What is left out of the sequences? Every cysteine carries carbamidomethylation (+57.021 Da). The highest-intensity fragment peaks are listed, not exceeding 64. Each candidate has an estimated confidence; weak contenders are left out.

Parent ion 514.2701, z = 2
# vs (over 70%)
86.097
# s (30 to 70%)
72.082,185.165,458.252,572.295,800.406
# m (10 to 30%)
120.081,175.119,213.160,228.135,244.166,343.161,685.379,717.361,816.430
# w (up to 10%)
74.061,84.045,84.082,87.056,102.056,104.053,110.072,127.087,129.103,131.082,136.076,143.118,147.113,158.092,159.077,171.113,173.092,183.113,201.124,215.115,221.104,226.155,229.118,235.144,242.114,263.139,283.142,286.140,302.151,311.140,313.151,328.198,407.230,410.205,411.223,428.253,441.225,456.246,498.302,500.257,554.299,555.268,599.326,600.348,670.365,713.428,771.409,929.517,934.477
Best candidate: GGLDINPWR, 99%
Elemental formula: C46H70N14O13
Monoisotopic mass: 1026.5247 Da
Mass error: +0.9 ppm
Matched intensity: 51%
From protein: NADPH-dependent 7-cyano-7-deazaguanine reductase (queF, A0A330GEI6)
Position in protein: 257-265
Protein's organism: Enterobacter cloacae
Observed mass: 1026.526 Da
Residues whose order the peaks leave open: G1-L3, P7-W8
Identified fragments: Imm-L/I 86.097 | a2 87.056 | int(GL-CO) 143.118 | y1-NH3 158.092 | int(GL) 171.113 | y1 175.119 | int(LD-CO) 201.124 | b3 228.135 | int(LD) 229.118 | int(GLD) 286.140 | b4 343.161 | a5 428.253 | y3-NH3 441.225 | b5 456.246 | y3 458.252 | y4-NH3 555.268 | y4 572.295 | y5 685.379 | y6 800.406

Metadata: Species sampled: Enterobacter cloacae. Sample conditions: strain: ATCC 23355; material: cell lysate; extract: streptavidin enrichment of click-labelled proteins. Proteolytic enzyme: trypsin. The peptides were measured on Q Exactive Plus. Fragments with a clear isotope pattern were recalculated as singly charged ions.